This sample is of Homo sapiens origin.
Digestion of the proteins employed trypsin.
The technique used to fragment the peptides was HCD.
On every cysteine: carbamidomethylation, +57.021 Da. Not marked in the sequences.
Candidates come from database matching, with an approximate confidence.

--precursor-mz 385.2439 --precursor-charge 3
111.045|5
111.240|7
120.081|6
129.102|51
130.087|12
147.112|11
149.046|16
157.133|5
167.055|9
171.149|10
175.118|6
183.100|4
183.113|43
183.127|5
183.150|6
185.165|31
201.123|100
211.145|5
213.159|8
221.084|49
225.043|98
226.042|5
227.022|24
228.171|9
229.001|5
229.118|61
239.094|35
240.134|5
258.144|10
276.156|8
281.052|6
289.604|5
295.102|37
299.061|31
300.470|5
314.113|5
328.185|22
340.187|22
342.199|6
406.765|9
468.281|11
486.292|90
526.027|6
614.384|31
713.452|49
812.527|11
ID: LN(+0.98)LVVKPLEK
Probability correct: 99%
Also possible: -
Mods: deamidation on N2 | Matched intensity: 57% | Backbone bonds with an ion: 7 of 9 | Taxon: Homo sapiens | Measured neutral mass: 1152.710 Da
What each peak is: a2+ at 201.12; y4+ at 486.29; b2+ at 229.12; y1-H2O+ at 129.10; y6+ at 713.45; y5+ at 614.38; internal LV-CO at 185.17; internal PLE at 340.19; internal N(+0.98)LV at 328.19; y1-NH3+ at 130.09; y7+ at 812.53; y4-H2O+ at 468.28; y1+ at 147.11; y2-H2O+ at 258.14; y7++ at 406.77; internal VK at 228.17; y2+ at 276.16; internal LV at 213.16; internal PL-CO at 183.15; b3+ at 342.20; internal PL at 211.15